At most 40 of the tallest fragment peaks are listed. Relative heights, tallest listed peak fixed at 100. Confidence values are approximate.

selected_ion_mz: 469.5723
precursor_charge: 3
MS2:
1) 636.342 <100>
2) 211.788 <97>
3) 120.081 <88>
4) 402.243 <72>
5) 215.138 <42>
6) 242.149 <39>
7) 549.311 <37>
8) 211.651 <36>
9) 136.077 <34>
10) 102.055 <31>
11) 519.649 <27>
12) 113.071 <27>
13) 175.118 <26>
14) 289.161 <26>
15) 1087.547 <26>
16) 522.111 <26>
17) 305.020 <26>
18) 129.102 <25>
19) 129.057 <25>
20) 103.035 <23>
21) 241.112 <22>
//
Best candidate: GTIQNQESFLNR (high, 90%)
Calculated mass: 1405.6950 Da; Explained intensity: 54%; Bond coverage: 5 of 11; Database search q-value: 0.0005; Protein match: Lactate utilization protein C (lutC, O32259); Species: Bacillus subtilis; Neutral mass: 1405.695 Da; Order not fixed by the main ion series: G1-E7
Ion assignments:
ion	m/z
y1 +R	175.12
y2 +N	289.16
y3 +L	402.24
y4 +F	549.31
y5 +S	636.34
internal TI	215.14
internal IQ	242.15
Imm-E	102.06
Imm-F	120.08

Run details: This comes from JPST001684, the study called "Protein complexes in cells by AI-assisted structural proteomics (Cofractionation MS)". Species: Bacillus subtilis subsp. subtilis str. 168. The digesting enzyme was trypsin. The mass spectrometer was Q Exactive.